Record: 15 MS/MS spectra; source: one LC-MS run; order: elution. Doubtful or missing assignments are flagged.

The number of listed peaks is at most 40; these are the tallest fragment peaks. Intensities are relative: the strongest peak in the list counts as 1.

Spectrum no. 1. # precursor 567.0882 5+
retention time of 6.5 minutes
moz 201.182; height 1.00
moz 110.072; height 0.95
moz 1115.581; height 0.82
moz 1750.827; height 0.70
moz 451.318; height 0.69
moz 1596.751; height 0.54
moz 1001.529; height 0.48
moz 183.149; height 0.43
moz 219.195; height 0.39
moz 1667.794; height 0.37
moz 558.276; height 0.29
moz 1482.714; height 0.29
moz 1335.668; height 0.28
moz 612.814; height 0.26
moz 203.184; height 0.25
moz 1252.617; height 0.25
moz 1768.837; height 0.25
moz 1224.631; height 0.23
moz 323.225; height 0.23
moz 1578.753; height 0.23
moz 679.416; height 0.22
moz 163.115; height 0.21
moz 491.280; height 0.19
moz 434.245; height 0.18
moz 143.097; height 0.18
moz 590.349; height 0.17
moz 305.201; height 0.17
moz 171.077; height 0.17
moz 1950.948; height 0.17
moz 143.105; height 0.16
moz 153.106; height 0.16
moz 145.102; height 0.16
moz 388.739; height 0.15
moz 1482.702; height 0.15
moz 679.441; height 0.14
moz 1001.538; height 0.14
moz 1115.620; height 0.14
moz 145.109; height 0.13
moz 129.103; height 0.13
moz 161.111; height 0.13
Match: [iTRAQ8plex]-ERQPADGGHTENATVTSPIDK[iTRAQ8plex] (confident, 99%)
Mods: an iTRAQ 8-plex tag on the N-terminus and an iTRAQ 8-plex tag on K21
Chemical formula: C105[13C]14H195N35[15N]2O42
Protein: Protein SPIRAL1-like (Ahy_B10g105725, A0A444X8P6)
Location: 53-73
Protein's organism: Arachis hypogaea
Peak annotations: 110.072 imm H, 1115.581 b8, 1750.827 b14-H2O, 451.318 y1, 1596.751 b12, 1001.529 b6, 1667.794 b13, 558.276 b8²⁺, 1482.714 b11, 1335.668 b10-H2O, 1252.617 b9, 1768.837 b14, 1224.631 a9, 1578.753 b12-H2O, 434.245 b1, 590.349 b2, 1950.948 b16-H2O, 388.739 y4²⁺, 679.441 y3

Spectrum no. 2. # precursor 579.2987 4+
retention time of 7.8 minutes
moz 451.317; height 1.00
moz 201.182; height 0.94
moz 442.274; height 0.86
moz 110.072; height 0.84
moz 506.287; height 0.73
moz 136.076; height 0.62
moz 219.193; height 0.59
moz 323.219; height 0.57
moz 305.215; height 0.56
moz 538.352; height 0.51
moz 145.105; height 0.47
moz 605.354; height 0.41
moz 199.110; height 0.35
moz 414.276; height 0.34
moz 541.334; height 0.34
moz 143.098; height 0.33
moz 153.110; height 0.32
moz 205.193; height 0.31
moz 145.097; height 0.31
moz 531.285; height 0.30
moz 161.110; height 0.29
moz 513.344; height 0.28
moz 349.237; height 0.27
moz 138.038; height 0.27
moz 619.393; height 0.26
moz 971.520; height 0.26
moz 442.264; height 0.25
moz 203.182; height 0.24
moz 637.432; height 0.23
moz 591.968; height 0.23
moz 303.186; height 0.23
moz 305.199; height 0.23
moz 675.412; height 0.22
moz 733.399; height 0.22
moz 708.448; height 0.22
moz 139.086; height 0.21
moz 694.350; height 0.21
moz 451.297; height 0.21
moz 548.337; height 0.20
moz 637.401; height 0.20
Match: [iTRAQ8plex]-HVPETEQGLSDAAHSK[iTRAQ8plex] (probable, 90%)
Mods: an iTRAQ 8-plex tag on the N-terminus and an iTRAQ 8-plex tag on K16
Chemical formula: C85[13C]14H160N28[15N]2O33
Peak annotations: 451.317 y1, 442.274 b1, 110.072 imm H, 305.215 cleaved tag, 538.352 y2, 414.276 a1, 541.334 b2, 513.344 a2, 591.968 y14³⁺, 675.412 y3

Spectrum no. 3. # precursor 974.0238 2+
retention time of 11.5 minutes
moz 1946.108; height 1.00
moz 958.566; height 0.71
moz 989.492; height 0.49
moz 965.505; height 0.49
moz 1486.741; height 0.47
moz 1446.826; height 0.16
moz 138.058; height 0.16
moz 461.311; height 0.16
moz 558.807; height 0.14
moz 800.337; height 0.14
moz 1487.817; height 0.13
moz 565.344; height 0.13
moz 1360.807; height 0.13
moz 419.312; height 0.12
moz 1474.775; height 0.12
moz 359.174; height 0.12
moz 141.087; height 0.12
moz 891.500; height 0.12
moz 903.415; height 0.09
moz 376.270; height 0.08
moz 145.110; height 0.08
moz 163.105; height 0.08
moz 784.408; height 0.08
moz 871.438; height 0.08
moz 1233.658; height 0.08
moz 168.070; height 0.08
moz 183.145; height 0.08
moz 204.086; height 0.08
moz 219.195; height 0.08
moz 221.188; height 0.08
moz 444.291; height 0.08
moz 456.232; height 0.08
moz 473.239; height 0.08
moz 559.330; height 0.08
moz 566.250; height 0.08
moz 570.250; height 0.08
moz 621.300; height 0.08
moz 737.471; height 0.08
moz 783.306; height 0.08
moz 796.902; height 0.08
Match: [iTRAQ8plex]-RPITADSALMNPNSR (possible, 60%); else other (possible, 40%)
Peak annotations: 958.566 b6, 989.492 y9, 965.505 p-NH3²⁺, 1486.741 y14, 461.311 b1, 1474.775 b11, 359.174 y3-NH3, 473.239 y4

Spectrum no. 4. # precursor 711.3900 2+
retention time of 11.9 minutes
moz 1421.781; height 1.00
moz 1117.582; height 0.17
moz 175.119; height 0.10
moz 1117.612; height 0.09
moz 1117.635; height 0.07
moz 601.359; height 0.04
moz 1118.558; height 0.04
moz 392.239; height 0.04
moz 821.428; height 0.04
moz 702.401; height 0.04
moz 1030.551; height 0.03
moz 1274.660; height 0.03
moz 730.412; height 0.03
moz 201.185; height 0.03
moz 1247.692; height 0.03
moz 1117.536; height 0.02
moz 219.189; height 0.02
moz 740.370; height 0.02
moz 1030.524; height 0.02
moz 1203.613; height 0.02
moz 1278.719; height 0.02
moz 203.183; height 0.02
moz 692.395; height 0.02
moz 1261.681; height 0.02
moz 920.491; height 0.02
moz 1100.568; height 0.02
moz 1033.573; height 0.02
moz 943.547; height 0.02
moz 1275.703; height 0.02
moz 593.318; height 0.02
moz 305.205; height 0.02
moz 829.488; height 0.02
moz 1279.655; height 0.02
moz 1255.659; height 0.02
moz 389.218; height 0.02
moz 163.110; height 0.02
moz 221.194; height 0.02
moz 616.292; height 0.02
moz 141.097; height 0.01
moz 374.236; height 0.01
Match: [iTRAQ8plex]-SSNVEVIVDR (confident, 99%)
Mods: an iTRAQ 8-plex tag on the N-terminus
Chemical formula: C53[13C]7H104N17[15N]O21
Protein: AP-4 complex subunit epsilon (Ahy_Scaffold1g107287, A0A444WV44)
Location: 392-401
Protein's organism: Arachis hypogaea
Peak annotations: 1421.781 p, 175.119 y1, 601.359 y5, 392.239 b1, 821.428 b5, 702.401 p-H2O²⁺, 1030.551 y9, 730.412 y6, 1247.692 b9, 692.395 b4, 920.491 b6, 1033.573 b7, 593.318 b3, 829.488 y7, 389.218 y3

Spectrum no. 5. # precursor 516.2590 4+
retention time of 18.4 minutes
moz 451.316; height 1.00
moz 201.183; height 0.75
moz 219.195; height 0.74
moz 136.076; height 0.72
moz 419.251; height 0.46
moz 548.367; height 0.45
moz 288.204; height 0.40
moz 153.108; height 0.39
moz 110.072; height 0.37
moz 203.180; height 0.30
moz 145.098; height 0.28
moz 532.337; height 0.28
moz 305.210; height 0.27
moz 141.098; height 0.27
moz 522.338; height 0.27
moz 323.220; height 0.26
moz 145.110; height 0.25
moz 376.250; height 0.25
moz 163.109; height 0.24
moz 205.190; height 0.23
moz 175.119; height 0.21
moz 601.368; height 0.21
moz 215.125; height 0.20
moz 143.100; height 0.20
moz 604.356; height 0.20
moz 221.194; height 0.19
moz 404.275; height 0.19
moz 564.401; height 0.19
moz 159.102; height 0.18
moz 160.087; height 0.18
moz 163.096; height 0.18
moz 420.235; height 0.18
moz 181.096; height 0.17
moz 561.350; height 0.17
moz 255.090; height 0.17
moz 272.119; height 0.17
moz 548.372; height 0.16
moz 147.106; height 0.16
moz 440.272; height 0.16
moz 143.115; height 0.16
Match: [iTRAQ8plex]-NISMGMNLNNM[Oxidation]AK[iTRAQ8plex] (unlikely, 35%); else [iTRAQ8plex]-NISM[Oxidation]GMNLNNMAK[iTRAQ8plex] (unlikely, 35%); else [iTRAQ8plex]-NISMGM[Oxidation]NLNNMAK[iTRAQ8plex] (unlikely, 20%)
Protein: DNA sliding clamp PCNA (Ahy_A06g026732, A0A445CLH1)
Location: 65-77
Protein's organism: Arachis hypogaea
Peak annotations under the best match: 451.316 y1, 419.251 b1, 532.337 b2, 305.210 cleaved tag, 601.368 b3-H2O

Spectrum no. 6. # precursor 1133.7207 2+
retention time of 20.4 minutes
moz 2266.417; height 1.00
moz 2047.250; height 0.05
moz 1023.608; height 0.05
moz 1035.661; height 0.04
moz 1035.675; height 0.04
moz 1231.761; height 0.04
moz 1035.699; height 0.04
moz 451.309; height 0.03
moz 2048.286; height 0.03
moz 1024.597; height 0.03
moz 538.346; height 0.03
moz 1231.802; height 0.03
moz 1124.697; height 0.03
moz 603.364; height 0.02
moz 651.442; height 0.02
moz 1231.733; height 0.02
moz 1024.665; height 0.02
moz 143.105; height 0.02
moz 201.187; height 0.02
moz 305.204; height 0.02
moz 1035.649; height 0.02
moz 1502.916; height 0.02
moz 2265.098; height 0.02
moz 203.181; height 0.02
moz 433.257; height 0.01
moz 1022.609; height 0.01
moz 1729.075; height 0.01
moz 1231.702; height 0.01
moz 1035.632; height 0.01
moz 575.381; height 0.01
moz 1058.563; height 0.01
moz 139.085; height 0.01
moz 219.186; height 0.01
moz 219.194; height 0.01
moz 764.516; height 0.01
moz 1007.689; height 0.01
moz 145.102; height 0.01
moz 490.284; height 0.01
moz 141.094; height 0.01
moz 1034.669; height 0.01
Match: [iTRAQ8plex]-QGLK[iTRAQ8plex]PGELAIISK[iTRAQ8plex] (probable, 90%)
Mods: an iTRAQ 8-plex tag on the N-terminus, an iTRAQ 8-plex tag on K4 and an iTRAQ 8-plex tag on K13
Chemical formula: C82[13C]21H180N25[15N]3O27
Peak annotations: 2266.417 p, 1035.675 b4, 1231.761 y9, 538.346 y2, 1124.697 p-H2O²⁺, 651.442 y3, 1502.916 b9, 1729.075 b11, 575.381 a3, 764.516 y4, 490.284 b2

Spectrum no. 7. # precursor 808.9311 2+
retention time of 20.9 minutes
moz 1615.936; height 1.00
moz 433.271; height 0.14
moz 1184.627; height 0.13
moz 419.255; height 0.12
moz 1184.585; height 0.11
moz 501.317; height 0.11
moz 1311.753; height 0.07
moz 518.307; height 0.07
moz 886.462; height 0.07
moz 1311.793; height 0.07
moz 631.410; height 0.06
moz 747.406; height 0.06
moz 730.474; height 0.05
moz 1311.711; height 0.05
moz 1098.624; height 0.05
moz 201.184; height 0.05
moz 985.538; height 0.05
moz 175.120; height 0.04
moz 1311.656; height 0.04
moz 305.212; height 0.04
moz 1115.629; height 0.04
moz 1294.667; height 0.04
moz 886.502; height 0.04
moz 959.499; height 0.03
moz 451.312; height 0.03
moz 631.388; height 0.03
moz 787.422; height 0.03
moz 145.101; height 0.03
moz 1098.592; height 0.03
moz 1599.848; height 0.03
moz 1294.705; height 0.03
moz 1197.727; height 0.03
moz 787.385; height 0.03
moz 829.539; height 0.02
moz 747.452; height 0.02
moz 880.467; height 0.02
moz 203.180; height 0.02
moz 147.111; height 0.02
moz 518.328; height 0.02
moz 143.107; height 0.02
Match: [iTRAQ8plex]-QPQPDISSVWR (probable, 90%)
Mods: an iTRAQ 8-plex tag on the N-terminus
Chemical formula: C65[13C]7H113N20[15N]O21
Peak annotations: 433.271 b1, 1184.585 y10, 747.406 y6, 175.120 y1, 305.212 cleaved tag, 959.499 y8
Probably mixed in: [iTRAQ8plex]-NVLVVGGGDGGVLR, 2+, precursor 808.47. Ions: 501.317 y5, 631.410 b3, 730.474 b4, 985.538 y11, 1098.624 y12

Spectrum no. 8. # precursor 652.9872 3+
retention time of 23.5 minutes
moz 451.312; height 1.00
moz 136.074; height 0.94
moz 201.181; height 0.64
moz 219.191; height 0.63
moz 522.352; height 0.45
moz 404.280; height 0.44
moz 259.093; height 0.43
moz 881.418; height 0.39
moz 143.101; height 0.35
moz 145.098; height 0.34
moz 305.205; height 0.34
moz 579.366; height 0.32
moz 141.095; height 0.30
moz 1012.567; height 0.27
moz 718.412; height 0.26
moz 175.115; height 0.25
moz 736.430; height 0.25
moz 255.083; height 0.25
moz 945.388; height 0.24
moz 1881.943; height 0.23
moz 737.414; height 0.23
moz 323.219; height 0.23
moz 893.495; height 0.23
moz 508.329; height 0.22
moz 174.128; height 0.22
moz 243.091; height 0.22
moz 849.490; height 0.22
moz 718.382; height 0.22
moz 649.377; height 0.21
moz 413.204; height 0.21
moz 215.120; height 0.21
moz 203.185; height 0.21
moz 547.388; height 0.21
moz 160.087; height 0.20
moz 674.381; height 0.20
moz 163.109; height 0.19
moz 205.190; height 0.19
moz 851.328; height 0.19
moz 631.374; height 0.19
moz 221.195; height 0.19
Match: [iTRAQ8plex]-VSGTSIYFESM[Oxidation]PYR (probable, 90%)
Mods: an iTRAQ 8-plex tag on the N-terminus and oxidation on M11
Chemical formula: C81[13C]7H133N20[15N]O27S
Peak annotations: 136.074 imm Y, 404.280 b1, 881.418 y7-CH4SO, 1012.567 b7, 718.412 b5-H2O, 849.490 b6, 649.377 b4, 631.374 b4-H2O

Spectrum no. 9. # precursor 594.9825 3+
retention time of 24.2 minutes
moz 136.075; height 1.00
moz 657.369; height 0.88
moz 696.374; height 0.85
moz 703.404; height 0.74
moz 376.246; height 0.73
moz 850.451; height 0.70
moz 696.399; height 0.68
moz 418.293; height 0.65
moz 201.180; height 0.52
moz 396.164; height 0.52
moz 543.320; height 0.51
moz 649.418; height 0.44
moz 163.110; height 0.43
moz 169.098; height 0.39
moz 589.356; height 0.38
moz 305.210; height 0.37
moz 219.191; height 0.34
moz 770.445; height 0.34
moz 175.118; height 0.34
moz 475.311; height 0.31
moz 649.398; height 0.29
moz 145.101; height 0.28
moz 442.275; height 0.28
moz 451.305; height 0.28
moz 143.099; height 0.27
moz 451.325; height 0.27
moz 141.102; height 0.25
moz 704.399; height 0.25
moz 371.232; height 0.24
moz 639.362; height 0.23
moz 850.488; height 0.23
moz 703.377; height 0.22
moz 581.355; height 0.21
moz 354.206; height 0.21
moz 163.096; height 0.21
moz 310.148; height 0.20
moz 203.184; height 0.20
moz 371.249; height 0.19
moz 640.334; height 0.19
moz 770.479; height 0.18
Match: [iTRAQ8plex]-LYDPGYLNTAPVR (confident, 99%)
Mods: an iTRAQ 8-plex tag on the N-terminus
Chemical formula: C75[13C]7H127N20[15N]O23
Peak annotations: 136.075 imm Y, 657.369 y6, 696.374 b3, 850.451 b5, 418.293 b1, 543.320 y5, 305.210 cleaved tag, 770.445 y7, 175.118 y1, 442.275 y4, 371.232 y3, 639.362 y6-H2O, 581.355 b2, 354.206 y3-NH3, 640.334 y6-NH3

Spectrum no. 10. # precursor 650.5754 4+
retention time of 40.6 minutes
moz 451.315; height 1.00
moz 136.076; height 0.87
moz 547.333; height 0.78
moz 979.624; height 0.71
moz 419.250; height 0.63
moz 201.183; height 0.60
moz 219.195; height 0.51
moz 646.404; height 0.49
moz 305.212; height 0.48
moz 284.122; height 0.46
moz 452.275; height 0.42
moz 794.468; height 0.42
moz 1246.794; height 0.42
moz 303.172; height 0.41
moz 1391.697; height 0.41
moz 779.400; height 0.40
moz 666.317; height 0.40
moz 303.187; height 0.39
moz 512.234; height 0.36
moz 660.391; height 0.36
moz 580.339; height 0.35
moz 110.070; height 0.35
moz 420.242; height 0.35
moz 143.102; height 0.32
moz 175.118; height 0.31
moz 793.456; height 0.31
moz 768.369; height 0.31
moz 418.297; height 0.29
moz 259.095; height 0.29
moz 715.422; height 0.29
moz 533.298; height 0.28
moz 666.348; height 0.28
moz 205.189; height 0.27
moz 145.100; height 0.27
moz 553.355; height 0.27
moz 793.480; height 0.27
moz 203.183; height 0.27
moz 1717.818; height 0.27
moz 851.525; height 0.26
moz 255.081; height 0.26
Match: [iTRAQ8plex]-NLQNGQGLFTSDQILFTDQR (probable, 90%)
Mods: an iTRAQ 8-plex tag on the N-terminus
Chemical formula: C106[13C]7H179N32[15N]O37
Protein: Peroxidase (Ahy_B01g053028, A0A445AQW6)
Location: 260-279
Protein's organism: Arachis hypogaea
Peak annotations: 419.250 b1, 305.212 cleaved tag, 303.172 y2, 779.400 y6, 666.317 y5, 660.391 b3, 175.118 y1

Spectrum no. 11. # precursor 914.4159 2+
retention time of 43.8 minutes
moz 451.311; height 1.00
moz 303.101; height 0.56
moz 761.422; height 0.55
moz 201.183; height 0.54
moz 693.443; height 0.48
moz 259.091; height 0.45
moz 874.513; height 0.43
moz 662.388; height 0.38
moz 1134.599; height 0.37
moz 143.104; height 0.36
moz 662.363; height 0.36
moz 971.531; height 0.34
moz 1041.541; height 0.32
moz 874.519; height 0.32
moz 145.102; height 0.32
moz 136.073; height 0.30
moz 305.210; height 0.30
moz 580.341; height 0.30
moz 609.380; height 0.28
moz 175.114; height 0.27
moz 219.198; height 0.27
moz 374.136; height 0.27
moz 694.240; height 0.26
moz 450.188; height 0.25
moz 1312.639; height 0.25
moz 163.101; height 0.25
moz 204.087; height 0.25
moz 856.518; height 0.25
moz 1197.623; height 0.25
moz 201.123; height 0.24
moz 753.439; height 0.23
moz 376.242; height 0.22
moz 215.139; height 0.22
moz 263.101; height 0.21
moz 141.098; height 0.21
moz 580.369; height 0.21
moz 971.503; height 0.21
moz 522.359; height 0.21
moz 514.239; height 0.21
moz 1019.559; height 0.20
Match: [Acetyl]-MEFDEYDYLEK[iTRAQ8plex] (confident, 99%)
Mods: acetylation on the N-terminus and an iTRAQ 8-plex tag on K11
Chemical formula: C76[13C]7H118N15[15N]O28S
Peak annotations: 451.311 y1, 303.101 b2, 693.443 y3, 1134.599 y6, 971.531 y5, 136.073 imm Y, 694.240 b5, 856.518 y4, 580.369 y2

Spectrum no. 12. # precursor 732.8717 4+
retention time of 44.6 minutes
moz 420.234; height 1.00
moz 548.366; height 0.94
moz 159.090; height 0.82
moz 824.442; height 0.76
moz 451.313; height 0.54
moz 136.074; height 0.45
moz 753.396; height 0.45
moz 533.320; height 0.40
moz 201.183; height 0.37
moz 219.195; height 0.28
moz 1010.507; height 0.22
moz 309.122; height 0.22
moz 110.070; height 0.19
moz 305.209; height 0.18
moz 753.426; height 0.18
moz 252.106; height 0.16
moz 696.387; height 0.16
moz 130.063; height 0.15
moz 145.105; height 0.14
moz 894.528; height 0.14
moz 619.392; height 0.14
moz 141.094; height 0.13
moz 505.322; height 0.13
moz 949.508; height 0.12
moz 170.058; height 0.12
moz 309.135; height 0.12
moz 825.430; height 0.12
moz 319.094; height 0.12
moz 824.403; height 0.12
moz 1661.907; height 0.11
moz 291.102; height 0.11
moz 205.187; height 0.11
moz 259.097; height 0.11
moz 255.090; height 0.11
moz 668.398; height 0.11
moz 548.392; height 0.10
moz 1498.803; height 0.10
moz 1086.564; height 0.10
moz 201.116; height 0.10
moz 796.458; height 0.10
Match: [iTRAQ8plex]-DIYGAWEQYLGLEHTDNAPK[iTRAQ8plex] (confident, 99%)
Mods: an iTRAQ 8-plex tag on the N-terminus and an iTRAQ 8-plex tag on K20
Chemical formula: C119[13C]14H198N32[15N]2O40
Peak annotations: 420.234 b1, 548.366 y2, 159.090 imm W, 824.442 b5, 451.313 y1, 136.074 imm Y, 753.396 b4, 533.320 b2, 1010.507 b6, 110.070 imm H, 305.209 cleaved tag, 696.387 b3, 619.392 y3, 505.322 a2, 949.508 y6, 1661.907 y12, 668.398 a3, 1498.803 y11, 1086.564 y7

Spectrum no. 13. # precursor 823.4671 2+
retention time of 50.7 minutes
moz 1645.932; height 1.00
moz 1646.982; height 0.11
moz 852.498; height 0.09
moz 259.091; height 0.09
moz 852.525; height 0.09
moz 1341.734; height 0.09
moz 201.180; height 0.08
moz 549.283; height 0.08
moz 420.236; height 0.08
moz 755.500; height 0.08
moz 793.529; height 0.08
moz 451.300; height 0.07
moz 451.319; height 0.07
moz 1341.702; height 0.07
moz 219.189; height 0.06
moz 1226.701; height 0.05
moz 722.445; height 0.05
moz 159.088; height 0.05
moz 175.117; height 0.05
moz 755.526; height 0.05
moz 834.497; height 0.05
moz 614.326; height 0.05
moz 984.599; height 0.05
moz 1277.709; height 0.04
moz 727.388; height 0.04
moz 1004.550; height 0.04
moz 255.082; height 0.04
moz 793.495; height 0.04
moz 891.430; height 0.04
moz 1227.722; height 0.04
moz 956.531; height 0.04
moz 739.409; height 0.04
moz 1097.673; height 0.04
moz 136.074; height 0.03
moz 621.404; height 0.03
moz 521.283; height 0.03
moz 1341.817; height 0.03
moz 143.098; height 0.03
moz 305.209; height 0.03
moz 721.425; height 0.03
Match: [iTRAQ8plex]-DEIGGDLLQLIR (probable, 90%)
Mods: an iTRAQ 8-plex tag on the N-terminus
Chemical formula: C65[13C]7H124N19[15N]O23
Protein: Ornithine cyclodeaminase (Ahy_B09g095242, A0A444XDC2)
Location: 282-293
Protein's organism: Arachis hypogaea
Peak annotations: 1645.932 p, 852.525 y7-H2O, 1341.734 b10-NH3, 549.283 b2, 420.236 b1, 1226.701 y11, 175.117 y1, 755.526 y6, 984.599 y9, 891.430 b6, 1097.673 y10, 521.283 a2, 305.209 cleaved tag

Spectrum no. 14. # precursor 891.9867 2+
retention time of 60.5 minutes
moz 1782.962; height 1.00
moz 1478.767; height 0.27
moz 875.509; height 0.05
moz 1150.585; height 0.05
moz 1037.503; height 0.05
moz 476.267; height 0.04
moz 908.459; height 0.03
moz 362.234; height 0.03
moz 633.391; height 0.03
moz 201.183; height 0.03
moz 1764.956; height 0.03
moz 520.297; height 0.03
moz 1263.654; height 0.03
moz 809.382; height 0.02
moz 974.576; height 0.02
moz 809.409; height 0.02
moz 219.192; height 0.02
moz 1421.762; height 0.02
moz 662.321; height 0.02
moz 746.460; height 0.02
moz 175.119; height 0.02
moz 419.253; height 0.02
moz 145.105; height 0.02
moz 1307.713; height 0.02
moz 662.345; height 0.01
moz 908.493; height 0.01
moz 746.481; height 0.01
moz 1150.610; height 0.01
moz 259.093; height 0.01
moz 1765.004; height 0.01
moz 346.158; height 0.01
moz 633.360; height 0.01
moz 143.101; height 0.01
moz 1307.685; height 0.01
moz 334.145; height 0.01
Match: [iTRAQ8plex]-GGTLLEVFGELMGR (confident, 99%)
Mods: an iTRAQ 8-plex tag on the N-terminus
Chemical formula: C72[13C]7H131N20[15N]O23S
Peak annotations: 1782.962 p, 875.509 b6, 1150.585 y10, 1037.503 y9, 476.267 y4, 908.459 y8, 362.234 b1, 633.391 b4, 520.297 b3, 1263.654 y11, 974.576 b7, 809.409 y7, 1421.762 y13, 662.321 y6, 175.119 y1, 419.253 b2, 1307.713 b10, 746.481 b5, 346.158 y3-NH3

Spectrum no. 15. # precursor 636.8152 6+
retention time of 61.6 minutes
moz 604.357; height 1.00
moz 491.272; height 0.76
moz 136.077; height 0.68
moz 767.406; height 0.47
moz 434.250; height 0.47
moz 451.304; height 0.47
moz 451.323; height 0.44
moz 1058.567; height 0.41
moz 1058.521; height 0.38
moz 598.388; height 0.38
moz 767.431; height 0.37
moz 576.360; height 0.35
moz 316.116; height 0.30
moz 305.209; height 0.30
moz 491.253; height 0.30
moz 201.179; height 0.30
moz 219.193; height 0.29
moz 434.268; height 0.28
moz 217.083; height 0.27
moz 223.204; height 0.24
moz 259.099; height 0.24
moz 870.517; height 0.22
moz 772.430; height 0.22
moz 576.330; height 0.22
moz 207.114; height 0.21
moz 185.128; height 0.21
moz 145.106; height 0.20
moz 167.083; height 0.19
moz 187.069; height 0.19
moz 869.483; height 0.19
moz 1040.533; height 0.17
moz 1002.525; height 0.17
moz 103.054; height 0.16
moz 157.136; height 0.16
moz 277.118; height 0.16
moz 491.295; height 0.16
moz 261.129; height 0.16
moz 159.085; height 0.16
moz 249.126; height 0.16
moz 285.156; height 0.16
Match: [iTRAQ8plex]-EGLYFSGPALVFEGEESMIAAISEDPSSFK[iTRAQ8plex] (possible, 60%); else other (possible, 40%)
Peak annotations: 604.357 b3, 491.272 b2, 136.077 imm Y, 434.250 b1, 451.323 y1, 1058.567 b7, 598.388 y2, 767.431 b4, 576.360 a3, 316.116 internal EGE, 217.083 internal ES, 185.128 internal AL, 1040.533 b7-H2O, 277.118 internal FE, 249.126 internal FE-CO

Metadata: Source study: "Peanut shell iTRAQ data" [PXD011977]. Source species: Arachis hypogaea. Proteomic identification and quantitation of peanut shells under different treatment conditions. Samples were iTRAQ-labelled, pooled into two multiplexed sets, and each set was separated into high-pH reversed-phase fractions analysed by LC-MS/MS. Sample conditions: run type: fraction series; material: shell; extract: high-pH reversed-phase peptide fraction; itraq channels: mixed treatment conditions. Digest: trypsin. Instrument | TripleTOF 5600.